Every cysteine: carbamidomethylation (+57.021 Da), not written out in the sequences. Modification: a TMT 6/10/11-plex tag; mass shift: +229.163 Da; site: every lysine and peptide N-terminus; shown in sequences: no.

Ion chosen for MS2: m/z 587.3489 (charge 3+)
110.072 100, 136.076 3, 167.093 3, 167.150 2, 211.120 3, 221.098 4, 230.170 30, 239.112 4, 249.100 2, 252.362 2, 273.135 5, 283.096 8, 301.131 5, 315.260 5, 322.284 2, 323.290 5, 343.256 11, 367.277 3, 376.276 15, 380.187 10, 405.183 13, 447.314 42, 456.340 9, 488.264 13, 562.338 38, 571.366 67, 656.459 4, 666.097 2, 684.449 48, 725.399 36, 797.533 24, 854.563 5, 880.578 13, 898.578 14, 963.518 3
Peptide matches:
- IIDILTHYDAK, 99%
Precursor mass error: -2.1 ppm | Share of listed intensity explained: 86% | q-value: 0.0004 | Neutral mass: 1759.025 Da
Fragment annotation:
376.28 y1
447.31 y2
562.34 y3
725.40 y4
963.52 y6
343.26 b1
456.34 b2
571.37 b3
684.45 b4
797.53 b5
898.58 b6
880.58 b6-18
315.26 a1
656.46 a4
211.12 int. TH-28
239.11 int. TH
273.14 int. HY-28
301.13 int. HY
110.07 imm(H)
136.08 imm(Y)
230.17 tag ion

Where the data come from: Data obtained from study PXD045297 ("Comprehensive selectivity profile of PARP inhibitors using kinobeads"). Sample species: Homo sapiens. Sample details: material: lysate mix of HEK293, K-562, HepG2 cells and placenta; method: kinobeads pull-down, TMT labelled. Proteins were cut into peptides with trypsin.